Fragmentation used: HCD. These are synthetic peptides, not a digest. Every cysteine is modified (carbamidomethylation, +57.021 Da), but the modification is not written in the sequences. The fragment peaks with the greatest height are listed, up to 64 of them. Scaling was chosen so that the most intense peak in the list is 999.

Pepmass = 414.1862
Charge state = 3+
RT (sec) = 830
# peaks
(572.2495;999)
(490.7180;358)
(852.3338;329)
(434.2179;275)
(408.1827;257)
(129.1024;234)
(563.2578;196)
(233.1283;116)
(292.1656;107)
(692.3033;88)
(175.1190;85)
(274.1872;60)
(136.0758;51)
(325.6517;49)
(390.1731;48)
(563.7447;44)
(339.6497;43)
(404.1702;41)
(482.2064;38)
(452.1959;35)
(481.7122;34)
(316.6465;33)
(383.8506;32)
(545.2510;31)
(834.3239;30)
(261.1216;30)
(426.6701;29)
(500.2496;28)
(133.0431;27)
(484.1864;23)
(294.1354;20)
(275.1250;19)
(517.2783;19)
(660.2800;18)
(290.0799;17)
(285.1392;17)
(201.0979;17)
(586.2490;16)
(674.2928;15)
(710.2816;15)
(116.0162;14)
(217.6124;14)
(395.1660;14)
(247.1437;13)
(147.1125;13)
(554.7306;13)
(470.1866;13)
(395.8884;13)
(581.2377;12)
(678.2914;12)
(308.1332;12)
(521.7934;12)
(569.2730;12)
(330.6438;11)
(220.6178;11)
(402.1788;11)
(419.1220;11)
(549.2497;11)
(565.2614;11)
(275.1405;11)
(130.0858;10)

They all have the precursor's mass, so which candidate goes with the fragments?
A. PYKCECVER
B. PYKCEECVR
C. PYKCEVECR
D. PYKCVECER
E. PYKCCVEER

B = PYKCEECVR. For the b and y ions, the match counts are 12 for A, 17 for B, 12 for C, 9 for D and 9 for E.

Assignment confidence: 99%
What each peak is: 133.0431 [imm C(cam)], 136.0758 [imm Y], 175.1190 [y1+], 217.6124 [y3++], 233.1283 [a2+], 261.1216 [b2+], 274.1872 [y2+], 275.1250 [b4++], 290.0799 [internal CE], 292.1656 [internal YK], 330.6438 [b5-H2O++], 339.6497 [b5++], 395.1660 [b6-H2O++], 404.1702 [b6++], 408.1827 [p-H2O+++], 419.1220 [internal CEE], 426.6701 [y6++], 434.2179 [y3+], 452.1959 [internal YKC], 481.7122 [y7-H2O++], 482.2064 [y7-NH3++], 484.1864 [b7++], 490.7180 [y7++], 545.2510 [y4-H2O+], 549.2497 [b4+], 563.2578 [y4+], 572.2495 [y8++], 581.2377 [internal YKCE], 660.2800 [b5-H2O+], 674.2928 [y5-H2O+], 678.2914 [b5+], 692.3033 [y5+], 834.3239 [y6-H2O+], 852.3338 [y6+]